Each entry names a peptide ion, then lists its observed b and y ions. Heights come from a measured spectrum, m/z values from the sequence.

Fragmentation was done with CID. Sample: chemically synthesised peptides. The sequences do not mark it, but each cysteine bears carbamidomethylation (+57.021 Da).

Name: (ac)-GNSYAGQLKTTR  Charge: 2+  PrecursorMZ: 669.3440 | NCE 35
214.082 3 b2
276.167 4 y2
301.114 14 b3
377.214 26 y3
402.240 6 y7++
437.759 15 y8++
464.178 14 b4
505.309 26 y4
519.291 22 y9++
535.215 12 b5
562.807 24 y10++
582.288 4 b11++
592.236 4 b6
618.393 25 y5
619.828 18 y11++
720.295 3 b7
746.452 11 y6
803.473 74 y7
833.379 10 b8
874.510 100 y8
1037.574 17 y9
1062.521 3 b10
1124.606 2 y10
1163.569 3 b11

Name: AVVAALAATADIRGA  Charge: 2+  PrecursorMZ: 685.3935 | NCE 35
270.181 2 b3
303.178 10 y3
341.218 3 b4
387.709 1 y8++
412.255 10 b5
416.262 8 y4
515.288 5 y11++
525.340 16 b6
531.289 23 y5
550.807 3 y12++
596.377 56 b7
600.341 7 y13++
602.326 18 y6
612.359 100 b13++
640.870 65 b14++
649.875 29 y14++
667.414 77 b8
703.373 17 y7
768.461 18 b9
774.410 15 y8
839.499 8 b10
845.448 12 y9
954.525 9 b11
958.532 7 y10
1029.569 1 y11
1067.609 16 b12
1223.711 3 b13

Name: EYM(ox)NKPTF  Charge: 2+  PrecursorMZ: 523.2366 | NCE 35
166.086 78 y1
267.134 20 y2
293.113 6 b2
341.647 6 b5++
364.187 91 y3
377.184 63 y6++
390.173 7 b6++
440.149 78 b3
458.715 69 y7++
492.282 100 y4
554.192 4 b4
606.325 100 y5
682.286 11 b5
753.360 35 y6
779.339 4 b6
880.387 26 b7

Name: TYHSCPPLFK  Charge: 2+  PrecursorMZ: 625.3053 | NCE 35
265.118 2 b2
294.181 4 y2
402.177 13 b3
407.265 1 y3
422.176 2 b7++
478.718 1 b8++
489.209 5 b4
493.250 100 y8++
504.318 3 y4
552.253 3 b9++
574.781 3 y9++
601.371 22 y5
649.240 8 b5
746.293 1 b6
761.401 12 y6
848.433 36 y7
956.429 7 b8
985.492 10 y8
1103.498 7 b9

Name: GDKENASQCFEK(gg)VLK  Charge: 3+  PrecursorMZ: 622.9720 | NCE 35
260.197 16 y2
301.151 4 b3
308.140 2 b6++
351.656 6 b7++
359.265 16 y3
365.727 2 y5++
415.686 10 b8++
430.193 11 b4
439.261 18 y6++
495.701 13 b9++
519.276 51 y7++
544.236 12 b5
569.235 9 b10++
583.305 14 y8++
601.403 57 y4
615.273 20 b6
626.821 3 y9++
633.756 3 b11++
662.340 13 y10++
702.305 18 b7
719.361 16 y11++
730.446 68 y5
754.825 17 b12++
783.883 14 y12++
804.360 20 b13++
830.364 23 b8
847.930 14 y13++
860.902 100 b14++
877.514 79 y6
905.444 1 y14++
990.395 10 b9
1037.545 48 y7
1137.463 4 b10
1165.603 4 y8
1266.505 5 b11

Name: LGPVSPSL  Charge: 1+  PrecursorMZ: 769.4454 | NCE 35
219.134 2 y2
268.166 1 b3
316.187 34 y3
367.234 6 b4
403.219 50 y4
454.266 100 b5
551.319 11 b6
599.340 88 y6
638.351 36 b7
656.361 16 y7

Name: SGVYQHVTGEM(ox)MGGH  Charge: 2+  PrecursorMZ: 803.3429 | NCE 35
401.160 2 y4
536.221 1 y10++
548.196 2 y5
600.250 1 y11++
672.310 10 b6
681.782 9 y12++
697.297 2 b13++
725.808 5 b14++
731.316 3 y13++
734.260 14 y7
759.827 6 y14++
771.378 100 b7
835.307 15 y8
872.426 7 b8
934.376 8 y9
1058.490 3 b10
1071.435 13 y10
1199.493 1 y11
1205.526 3 b11
1336.566 2 b12
1362.557 1 y12
1450.609 12 b14